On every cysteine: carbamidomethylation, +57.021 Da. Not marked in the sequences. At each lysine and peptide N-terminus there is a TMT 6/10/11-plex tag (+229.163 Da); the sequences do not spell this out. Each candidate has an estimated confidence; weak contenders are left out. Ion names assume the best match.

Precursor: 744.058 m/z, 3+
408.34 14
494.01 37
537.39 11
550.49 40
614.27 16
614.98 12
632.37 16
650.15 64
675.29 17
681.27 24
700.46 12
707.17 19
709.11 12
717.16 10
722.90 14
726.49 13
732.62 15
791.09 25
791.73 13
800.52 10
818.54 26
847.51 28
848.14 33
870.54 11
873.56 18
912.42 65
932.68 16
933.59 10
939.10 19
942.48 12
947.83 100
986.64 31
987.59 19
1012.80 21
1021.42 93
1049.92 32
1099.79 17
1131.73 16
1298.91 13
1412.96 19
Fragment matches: {"947.83": "b16++", "1021.42": "b17++", "912.42": "b15++", "650.15": "b10++", "550.49": "b8++", "494.01": "b7++", "1049.92": "b18++", "986.64": "b7", "847.51": "b14++", "818.54": "y8", "791.09": "b13++", "1412.96": "b11", "707.17": "b11++", "987.59": "b7 M+1", "873.56": "b6", "1099.79": "b8", "932.68": "y9", "1131.73": "y11", "408.34": "y4", "1298.91": "b10", "537.39": "y5", "800.52": "y8-H2O", "933.59": "y9 M+1"}
Hits:
  GTLEDQIIQANPALEAFGN (0.90)
Modifications: only the fixed ones
Formula: C95[13C]4H157N24[15N]O33
Intensity explained: 73%
Bond coverage: 11 of 18
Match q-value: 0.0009
Observed mass: 2229.152 Da
Order taken from the database: G1-Q6, Q9-A10, P12-A13

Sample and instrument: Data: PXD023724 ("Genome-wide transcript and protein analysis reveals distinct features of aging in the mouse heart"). Sampled organism(s): Mus musculus. The sample: strain: Diversity Outbred; material: heart; mixed in run: 10 mice of ages 6, 12 and 18 months, both sexes. Protease: trypsin. Recorded with CID fragmentation (instrument: Orbitrap Fusion). Expect fragment mass errors of up to 0.5 m/z.